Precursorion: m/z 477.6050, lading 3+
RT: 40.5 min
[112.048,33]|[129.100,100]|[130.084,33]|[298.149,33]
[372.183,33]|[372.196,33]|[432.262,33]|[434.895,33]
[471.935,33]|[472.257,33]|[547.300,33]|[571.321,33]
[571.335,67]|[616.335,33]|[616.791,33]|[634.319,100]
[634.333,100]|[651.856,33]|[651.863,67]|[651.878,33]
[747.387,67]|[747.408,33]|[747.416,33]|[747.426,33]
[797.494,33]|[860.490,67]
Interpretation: KAAGSGVLLSDKER (99%)
Calculated monoisotopic mass: 1429.7889 Da | Precursor error: +3.0 ppm | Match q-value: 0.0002 | Source protein: NAD(P)-binding domain-containing protein (CHLRE_06g269050v5, A0A2K3DN68) | Species: Chlamydomonas reinhardtii | Measured neutral mass: 1429.793 Da
Marked peaks:
[112.048,33] ?|[129.100,100] ?|[130.084,33] ?|[298.149,33] ?
[372.183,33] ?|[372.196,33] ?|[432.262,33] y3|[434.895,33] ?
[471.935,33] p-NH3+++|[472.257,33] b6|[547.300,33] ?|[571.321,33] b7
[571.335,67] ?|[616.335,33] y12++|[616.791,33] ?|[634.319,100] y5
[634.333,100] ?|[651.856,33] y13++|[651.863,67] ?|[651.878,33] ?
[747.387,67] ?|[747.408,33] y6|[747.416,33] ?|[747.426,33] ?
[797.494,33] b9|[860.490,67] y7

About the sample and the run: The sample analysed here came from Chlamydomonas reinhardtii. The protease here was trypsin. Instrument: TripleTOF 5600.